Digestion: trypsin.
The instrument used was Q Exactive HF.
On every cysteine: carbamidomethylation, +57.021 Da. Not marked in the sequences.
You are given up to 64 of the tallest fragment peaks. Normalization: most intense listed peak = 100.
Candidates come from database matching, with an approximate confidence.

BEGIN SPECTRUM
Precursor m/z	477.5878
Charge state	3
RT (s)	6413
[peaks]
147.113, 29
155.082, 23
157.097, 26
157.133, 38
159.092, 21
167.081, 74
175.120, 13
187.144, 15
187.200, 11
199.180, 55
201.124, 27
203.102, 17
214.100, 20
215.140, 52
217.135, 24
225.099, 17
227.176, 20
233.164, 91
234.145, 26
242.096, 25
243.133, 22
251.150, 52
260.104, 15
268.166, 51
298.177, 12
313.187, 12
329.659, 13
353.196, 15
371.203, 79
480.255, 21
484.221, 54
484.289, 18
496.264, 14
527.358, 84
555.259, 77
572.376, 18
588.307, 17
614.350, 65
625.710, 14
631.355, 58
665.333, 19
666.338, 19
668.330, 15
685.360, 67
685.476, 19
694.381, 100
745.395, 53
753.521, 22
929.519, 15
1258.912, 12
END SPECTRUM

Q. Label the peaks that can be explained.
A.
y1	147.113
y2	234.145
y3	371.203
y4	484.289
y5	631.355
y6	745.395
y8	929.519
b2	260.104
y3-H2O	353.196
b2-H2O	242.096
b4-H2O	484.221
b5-H2O	555.259

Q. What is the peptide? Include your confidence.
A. {"QMLEALNFLHSK": "99%"}